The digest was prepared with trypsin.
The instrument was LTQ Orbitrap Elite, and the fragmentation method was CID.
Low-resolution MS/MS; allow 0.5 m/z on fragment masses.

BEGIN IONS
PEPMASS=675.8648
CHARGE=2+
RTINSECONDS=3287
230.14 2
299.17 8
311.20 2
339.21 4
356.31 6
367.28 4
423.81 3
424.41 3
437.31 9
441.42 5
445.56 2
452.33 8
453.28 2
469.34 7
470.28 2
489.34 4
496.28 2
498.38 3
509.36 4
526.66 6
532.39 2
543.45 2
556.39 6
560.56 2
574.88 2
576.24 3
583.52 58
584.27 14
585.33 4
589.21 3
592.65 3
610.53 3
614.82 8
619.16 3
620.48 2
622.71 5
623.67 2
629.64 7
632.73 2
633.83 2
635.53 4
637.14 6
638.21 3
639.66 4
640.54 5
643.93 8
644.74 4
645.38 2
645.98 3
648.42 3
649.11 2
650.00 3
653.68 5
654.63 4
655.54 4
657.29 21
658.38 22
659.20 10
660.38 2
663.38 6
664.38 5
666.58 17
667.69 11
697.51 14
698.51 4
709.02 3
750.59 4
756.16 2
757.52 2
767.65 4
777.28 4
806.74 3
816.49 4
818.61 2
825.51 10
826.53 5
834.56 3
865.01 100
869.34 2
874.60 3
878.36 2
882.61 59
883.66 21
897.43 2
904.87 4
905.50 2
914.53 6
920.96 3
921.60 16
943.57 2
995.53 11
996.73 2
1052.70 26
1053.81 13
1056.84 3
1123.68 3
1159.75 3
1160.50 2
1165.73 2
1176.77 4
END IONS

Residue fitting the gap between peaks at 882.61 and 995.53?
The two peaks differ by 112.92; this matches leucine or isoleucine (L/I), residue mass 113.08.

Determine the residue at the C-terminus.
That is arginine (R).

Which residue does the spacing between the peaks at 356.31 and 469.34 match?
It works out to 113.03, which fits leucine or isoleucine (L/I) (residue mass 113.08).

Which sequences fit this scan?
ANIGLGQIM[+15.9949]YVR
Match confidence: 0.99

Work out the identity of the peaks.
299.17 (b3); 339.21 (b4-NH3); 356.31 (b4); 437.31 (y3); 441.42 (a5); 452.33 (b5-NH3); 453.28 (b5-NH3 13C); 469.34 (b5); 470.28 (b5 13C); 509.36 (b6-NH3); 583.52 (y10 2+); 584.27 (y4); 585.33 (y4 13C); 697.51 (y5); 698.51 (y5 13C); 825.51 (y6); 826.53 (y6 13C); 882.61 (y7); 883.66 (y7 13C); 914.53 (b9); 995.53 (y8); 996.73 (y8 13C); 1052.70 (y9); 1053.81 (y9 13C); 1165.73 (y10); 1176.77 (b11)